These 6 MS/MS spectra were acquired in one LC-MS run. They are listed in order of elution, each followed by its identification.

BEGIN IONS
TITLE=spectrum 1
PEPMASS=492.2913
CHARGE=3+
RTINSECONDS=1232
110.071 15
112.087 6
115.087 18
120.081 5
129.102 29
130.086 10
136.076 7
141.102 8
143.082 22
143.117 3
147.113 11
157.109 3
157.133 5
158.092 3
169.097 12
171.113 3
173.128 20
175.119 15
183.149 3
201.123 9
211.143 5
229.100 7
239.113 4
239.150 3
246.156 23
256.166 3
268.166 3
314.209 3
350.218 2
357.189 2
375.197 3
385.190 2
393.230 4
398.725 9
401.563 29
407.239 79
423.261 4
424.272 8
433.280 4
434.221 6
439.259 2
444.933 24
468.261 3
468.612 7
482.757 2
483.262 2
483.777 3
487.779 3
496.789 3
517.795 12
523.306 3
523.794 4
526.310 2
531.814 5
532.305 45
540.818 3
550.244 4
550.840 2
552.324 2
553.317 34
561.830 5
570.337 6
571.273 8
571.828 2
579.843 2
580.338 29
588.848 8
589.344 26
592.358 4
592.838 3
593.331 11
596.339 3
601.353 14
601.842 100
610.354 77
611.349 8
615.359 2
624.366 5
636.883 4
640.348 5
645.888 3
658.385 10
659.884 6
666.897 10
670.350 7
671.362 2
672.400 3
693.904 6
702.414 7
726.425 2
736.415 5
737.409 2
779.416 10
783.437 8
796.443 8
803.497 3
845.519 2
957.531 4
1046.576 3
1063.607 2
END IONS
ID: AALPAVRPAPREAR (prob. 0.99)
Ions assigned: 112.09 = R-NH3 immonium | 115.09 = a2 | 143.08 = b2 | 157.11 = y1-H2O | 158.09 = y1-NH3 | 175.12 = y1 | 246.16 = y2 | 256.17 = b3 | 268.17 = int. PAV | 357.19 = y3-H2O | 375.20 = y3 | 398.73 = y7++ | 407.24 = y11+++ | 444.93 = y12+++ | 468.26 = y8-NH3++ | 468.61 = y13+++ | 517.80 = y9-NH3++ | 526.31 = y9++ | 550.84 = b11++ | 553.32 = y10-NH3++ | 561.83 = y10++ | 592.36 = int. PAVRPA | 601.35 = y11-H2O++ | 601.84 = y11-NH3++ | 610.35 = y11++ | 615.36 = b12++ | 658.39 = y12-NH3++ | 666.90 = y12++ | 693.90 = y13-NH3++ | 702.41 = y13++ | 779.42 = y7-NH3 | 796.44 = y7

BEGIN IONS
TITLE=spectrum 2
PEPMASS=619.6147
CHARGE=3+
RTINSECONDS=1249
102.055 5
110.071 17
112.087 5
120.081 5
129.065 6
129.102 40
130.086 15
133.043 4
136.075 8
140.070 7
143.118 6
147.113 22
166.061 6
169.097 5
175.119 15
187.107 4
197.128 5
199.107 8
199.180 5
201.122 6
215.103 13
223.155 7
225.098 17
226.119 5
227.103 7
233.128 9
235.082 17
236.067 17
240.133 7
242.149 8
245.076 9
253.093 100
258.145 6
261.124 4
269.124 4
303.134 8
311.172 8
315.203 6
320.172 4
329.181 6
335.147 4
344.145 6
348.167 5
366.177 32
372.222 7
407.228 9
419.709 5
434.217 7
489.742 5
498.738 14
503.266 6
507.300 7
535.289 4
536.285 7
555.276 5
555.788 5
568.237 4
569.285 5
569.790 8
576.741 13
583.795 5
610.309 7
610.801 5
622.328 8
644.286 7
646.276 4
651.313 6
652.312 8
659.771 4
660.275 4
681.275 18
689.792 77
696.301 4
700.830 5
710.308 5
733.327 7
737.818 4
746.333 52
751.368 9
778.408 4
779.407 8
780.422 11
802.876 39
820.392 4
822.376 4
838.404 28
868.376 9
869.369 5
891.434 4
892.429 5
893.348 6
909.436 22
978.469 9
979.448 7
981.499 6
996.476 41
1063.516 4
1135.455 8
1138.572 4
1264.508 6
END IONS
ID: DHILPENQC[Carbamidomethyl]C[Carbamidomethyl]RVC[Carbamidomethyl]R (prob. 0.99)
Ions assigned: 102.06 = E immonium | 110.07 = H immonium | 112.09 = R-NH3 immonium | 133.04 = C(cam) immonium | 175.12 = y1 | 199.11 = int. PE-CO | 225.10 = a2 | 227.10 = int. PE | 235.08 = b2-H2O | 240.13 = b4++ | 253.09 = b2 | 335.15 = y2 | 348.17 = b3-H2O | 366.18 = b3 | 434.22 = y3 | 576.74 = y8++ | 681.28 = y10-NH3++ | 689.79 = y10++ | 733.33 = y5-NH3 | 737.82 = y11-NH3++ | 746.33 = y11++ | 802.88 = y12++ | 893.35 = y6-NH3 | 1135.46 = y8-NH3 | 1264.51 = y9-NH3

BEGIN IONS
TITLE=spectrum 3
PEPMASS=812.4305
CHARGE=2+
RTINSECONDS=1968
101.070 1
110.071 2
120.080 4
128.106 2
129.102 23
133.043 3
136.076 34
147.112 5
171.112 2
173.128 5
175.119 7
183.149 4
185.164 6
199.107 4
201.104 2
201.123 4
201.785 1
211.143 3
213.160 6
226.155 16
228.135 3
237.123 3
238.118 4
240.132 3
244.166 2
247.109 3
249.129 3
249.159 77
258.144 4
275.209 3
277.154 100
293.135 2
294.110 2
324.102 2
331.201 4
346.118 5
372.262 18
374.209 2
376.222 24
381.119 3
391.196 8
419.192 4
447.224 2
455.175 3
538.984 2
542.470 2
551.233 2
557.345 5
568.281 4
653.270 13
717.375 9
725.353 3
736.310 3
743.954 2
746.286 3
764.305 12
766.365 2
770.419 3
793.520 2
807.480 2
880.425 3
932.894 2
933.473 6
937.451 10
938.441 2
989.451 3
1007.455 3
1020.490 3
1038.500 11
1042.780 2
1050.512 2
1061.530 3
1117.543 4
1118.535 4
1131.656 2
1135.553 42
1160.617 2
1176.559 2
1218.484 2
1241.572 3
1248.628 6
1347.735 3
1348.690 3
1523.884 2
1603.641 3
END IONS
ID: YIVLPTGYC[Carbamidomethyl]GQPKK (prob. 0.99)
Ions assigned: 101.07 = Q immonium | 129.10 = y1-H2O | 133.04 = C(cam) immonium | 136.08 = Y immonium | 147.11 = y1 | 171.11 = int. PT-CO | 183.15 = int. LP-CO | 185.16 = int. IV-CO | 199.11 = int. PT | 211.14 = int. LP | 213.16 = int. IV | 226.16 = int. PK | 249.16 = a2 | 275.21 = y2 | 277.15 = b2 | 324.10 = int. YC[Carbamidomethyl] | 346.12 = int. C[Carbamidomethyl]GQ | 372.26 = y3 | 376.22 = b3 | 381.12 = int. GYC[Carbamidomethyl] | 419.19 = int. PTGY | 557.35 = y5 | 568.28 = y10++ | 717.38 = y6 | 880.43 = y7 | 937.45 = y8 | 1020.49 = y9-H2O | 1038.50 = y9 | 1117.54 = y10-H2O | 1118.54 = y10-NH3 | 1135.55 = y10 | 1248.63 = y11 | 1347.74 = y12

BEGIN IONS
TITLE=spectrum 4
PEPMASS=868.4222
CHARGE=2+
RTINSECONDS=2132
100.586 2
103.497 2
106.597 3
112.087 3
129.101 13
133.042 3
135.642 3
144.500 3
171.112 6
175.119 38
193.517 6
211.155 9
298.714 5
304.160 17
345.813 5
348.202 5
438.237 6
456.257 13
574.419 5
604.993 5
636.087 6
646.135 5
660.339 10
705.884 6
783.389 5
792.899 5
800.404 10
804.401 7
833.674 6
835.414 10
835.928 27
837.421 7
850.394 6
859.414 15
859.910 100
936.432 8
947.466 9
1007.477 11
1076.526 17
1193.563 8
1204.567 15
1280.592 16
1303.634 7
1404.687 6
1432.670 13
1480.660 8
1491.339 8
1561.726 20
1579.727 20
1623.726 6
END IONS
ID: RVAESWAFEQVEER (prob. 0.99)
Ions assigned: 112.09 = R-NH3 immonium | 171.11 = int. VA | 175.12 = y1 | 304.16 = y2 | 456.26 = b4 | 660.34 = y5 | 783.39 = b7-NH3 | 800.40 = b7 | 859.41 = precursor-H2O++ | 859.91 = precursor-NH3++ | 936.43 = y7 | 947.47 = b8 | 1007.48 = y8 | 1076.53 = b9 | 1193.56 = y9 | 1204.57 = b10 | 1280.59 = y10 | 1303.63 = b11 | 1404.69 = a12 | 1432.67 = b12 | 1480.66 = y12 | 1561.73 = b13 | 1579.73 = y13

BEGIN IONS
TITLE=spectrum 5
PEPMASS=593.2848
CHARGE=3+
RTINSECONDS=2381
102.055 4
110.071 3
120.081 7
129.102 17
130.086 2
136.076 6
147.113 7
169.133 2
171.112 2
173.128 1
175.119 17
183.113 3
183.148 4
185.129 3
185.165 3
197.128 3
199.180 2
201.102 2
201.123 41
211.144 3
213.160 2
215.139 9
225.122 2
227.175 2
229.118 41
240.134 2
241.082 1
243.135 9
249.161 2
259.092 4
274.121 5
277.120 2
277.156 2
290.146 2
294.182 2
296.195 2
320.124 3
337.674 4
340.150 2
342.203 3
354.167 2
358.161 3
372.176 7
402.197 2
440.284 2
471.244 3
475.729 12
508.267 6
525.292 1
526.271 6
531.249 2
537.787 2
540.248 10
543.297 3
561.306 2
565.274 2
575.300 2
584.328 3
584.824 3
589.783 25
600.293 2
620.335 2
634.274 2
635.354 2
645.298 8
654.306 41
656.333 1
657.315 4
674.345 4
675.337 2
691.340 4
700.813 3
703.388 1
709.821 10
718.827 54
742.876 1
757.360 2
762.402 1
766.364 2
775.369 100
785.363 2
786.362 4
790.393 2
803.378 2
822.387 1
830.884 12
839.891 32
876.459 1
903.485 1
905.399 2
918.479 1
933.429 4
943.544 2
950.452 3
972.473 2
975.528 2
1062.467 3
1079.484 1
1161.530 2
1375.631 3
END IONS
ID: VELEEVEFEMPRDR (prob. 0.99)
Ions assigned: 102.06 = E immonium | 120.08 = F immonium | 175.12 = y1 | 201.12 = a2 | 215.14 = int. EL-CO | 225.12 = int. EL-H2O | 229.12 = b2 | 241.08 = int. EE-H2O | 243.14 = int. EL | 259.09 = int. EE | 277.12 = int. EF | 290.15 = y2 | 337.67 = y5++ | 340.15 = int. EEV-H2O | 342.20 = b3 | 354.17 = int. ELE-H2O | 358.16 = int. EEV | 372.18 = int. ELE | 402.20 = y6++ | 471.24 = b4 | 475.73 = y7++ | 525.29 = y4-H2O | 526.27 = y4-NH3 | 531.25 = y8-H2O++ | 540.25 = y8++ | 543.30 = y4 | 589.78 = y9++ | 600.29 = b5 | 645.30 = y10-H2O++ | 654.31 = y10++ | 656.33 = y5-H2O | 657.32 = y5-NH3 | 674.35 = y5 | 709.82 = y11-H2O++ | 718.83 = y11++ | 766.36 = y12-H2O++ | 775.37 = y12++ | 785.36 = y6-H2O | 786.36 = y6-NH3 | 803.38 = y6 | 830.88 = y13-H2O++ | 839.89 = y13++ | 933.43 = y7-NH3 | 950.45 = y7 | 1062.47 = y8-NH3 | 1079.48 = y8 | 1161.53 = y9-NH3

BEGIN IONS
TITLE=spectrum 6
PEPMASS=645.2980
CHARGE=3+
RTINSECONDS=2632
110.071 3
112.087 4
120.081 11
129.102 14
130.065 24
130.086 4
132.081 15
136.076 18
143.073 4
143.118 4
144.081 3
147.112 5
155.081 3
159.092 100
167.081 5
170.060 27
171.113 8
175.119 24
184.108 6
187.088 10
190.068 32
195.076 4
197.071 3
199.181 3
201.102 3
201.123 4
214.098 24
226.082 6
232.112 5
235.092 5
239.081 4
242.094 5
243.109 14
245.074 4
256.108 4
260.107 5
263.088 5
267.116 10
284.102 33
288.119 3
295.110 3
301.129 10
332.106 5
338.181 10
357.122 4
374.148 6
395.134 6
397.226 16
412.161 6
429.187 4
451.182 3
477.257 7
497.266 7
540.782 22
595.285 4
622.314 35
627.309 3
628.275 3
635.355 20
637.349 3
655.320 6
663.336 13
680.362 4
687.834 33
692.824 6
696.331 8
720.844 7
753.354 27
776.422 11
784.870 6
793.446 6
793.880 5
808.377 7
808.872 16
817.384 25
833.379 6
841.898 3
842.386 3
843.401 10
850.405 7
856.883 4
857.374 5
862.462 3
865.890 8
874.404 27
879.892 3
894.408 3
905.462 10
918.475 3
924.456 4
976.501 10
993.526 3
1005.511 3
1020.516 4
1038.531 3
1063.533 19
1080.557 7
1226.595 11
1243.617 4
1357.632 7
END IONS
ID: WNQMMYSAELWRYR (prob. 0.99)
Ions assigned: 112.09 = R-NH3 immonium | 136.08 = Y immonium | 159.09 = W immonium | 175.12 = y1 | 232.11 = int. QM-CO | 235.09 = int. MM-CO | 243.11 = int. NQ | 260.11 = int. QM | 263.09 = int. MM | 267.12 = int. MY-CO | 284.10 = b2-NH3 | 288.12 = int. SAE | 295.11 = int. MY | 301.13 = b2 | 338.18 = y2 | 374.15 = int. NQM | 397.23 = y5++ | 412.16 = b3-NH3 | 429.19 = b3 | 451.18 = int. YSAE | 477.26 = y3-NH3 | 497.27 = y7++ | 540.78 = y8++ | 622.31 = y9++ | 663.34 = y4-NH3 | 680.36 = y4 | 687.83 = y10++ | 753.35 = y11++ | 776.42 = y5-NH3 | 793.45 = y5 | 808.38 = y12-H2O++ | 808.87 = y12-NH3++ | 817.38 = y12++ | 865.89 = y13-NH3++ | 874.40 = y13++ | 905.46 = y6-NH3 | 976.50 = y7-NH3 | 993.53 = y7 | 1063.53 = y8-NH3 | 1080.56 = y8 | 1226.60 = y9-NH3 | 1243.62 = y9 | 1357.63 = y10-NH3

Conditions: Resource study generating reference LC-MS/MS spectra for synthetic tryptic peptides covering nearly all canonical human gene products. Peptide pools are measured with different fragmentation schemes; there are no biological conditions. Sample details: run type: standard. Frag. method: HCD. Source: synthetic peptides.